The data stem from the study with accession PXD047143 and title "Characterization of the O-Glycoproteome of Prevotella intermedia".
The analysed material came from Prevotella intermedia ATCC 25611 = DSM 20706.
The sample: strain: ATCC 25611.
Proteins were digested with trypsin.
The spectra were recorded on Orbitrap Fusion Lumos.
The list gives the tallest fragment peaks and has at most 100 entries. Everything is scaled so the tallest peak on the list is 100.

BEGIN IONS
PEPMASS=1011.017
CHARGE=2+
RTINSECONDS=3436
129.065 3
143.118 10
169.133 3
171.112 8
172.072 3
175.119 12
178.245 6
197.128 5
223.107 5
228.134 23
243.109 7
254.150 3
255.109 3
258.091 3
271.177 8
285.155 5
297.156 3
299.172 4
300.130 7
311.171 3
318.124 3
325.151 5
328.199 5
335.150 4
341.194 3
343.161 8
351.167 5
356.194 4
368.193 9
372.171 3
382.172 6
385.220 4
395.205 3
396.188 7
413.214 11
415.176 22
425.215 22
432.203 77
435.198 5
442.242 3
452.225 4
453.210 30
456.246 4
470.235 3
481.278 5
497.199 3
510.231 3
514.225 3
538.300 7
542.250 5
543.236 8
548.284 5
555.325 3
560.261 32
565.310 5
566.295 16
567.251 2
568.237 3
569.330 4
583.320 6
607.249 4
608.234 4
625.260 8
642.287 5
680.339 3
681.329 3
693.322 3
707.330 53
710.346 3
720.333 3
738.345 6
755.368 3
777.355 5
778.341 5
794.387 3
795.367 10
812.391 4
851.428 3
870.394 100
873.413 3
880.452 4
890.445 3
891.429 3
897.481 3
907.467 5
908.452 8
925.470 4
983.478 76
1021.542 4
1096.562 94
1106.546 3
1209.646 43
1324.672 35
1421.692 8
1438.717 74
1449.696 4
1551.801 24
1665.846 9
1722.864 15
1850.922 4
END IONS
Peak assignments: y1 +R at 175.119, y2 +C[Carbamidomethyl] at 335.150, y3 +P at 432.203, y4 +Q at 560.261, y5 +F at 707.330, y6 +Y at 870.394, y7 +L at 983.478, y8 +L at 1096.562, y9 +I at 1209.646, y10 +D at 1324.672, y11 +N at 1438.717, y12 +L at 1551.801, y13 +N at 1665.846, y14 +G at 1722.864, y16 +GA at 1850.922, b2 +GI at 171.112, b3 +G at 228.134, b4 +A at 299.172, b5 +G at 356.194, b6 +N at 470.235, b7 +L at 583.320, b9 +ND at 812.391, b10 +I at 925.470, y2-NH3 at 318.124, y3-NH3 at 415.176, y4-H2O at 542.250, y4-NH3 at 543.236, y11-NH3 at 1421.692, b6-H2O at 452.225, b6-NH3 at 453.210, b7-H2O at 565.310, b7-NH3 at 566.295, b8-NH3 at 680.339, b9-H2O at 794.387, b9-NH3 at 795.367, b10-H2O at 907.467, b10-NH3 at 908.452, b11-NH3 at 1021.542, a2 at 143.118, a4 at 271.177, a5 at 328.199, a6 at 442.242, a7 at 555.325, a10 at 897.481, int GA at 129.065, int GN at 172.072, int AGN at 243.109, int PC[Carbamidomethyl] at 258.091, int GNL at 285.155, int GAGN at 300.130, int LND at 343.161, int LNDI at 456.246
Best match: GIGAGNLNDILLYFQPC[Carbamidomethyl]R - high
Modifications: carbamidomethylation on C17
Elemental formula: C90H141N25O26S
Backbone bonds with an ion: 16 of 17
Measured neutral mass: 2020.019 Da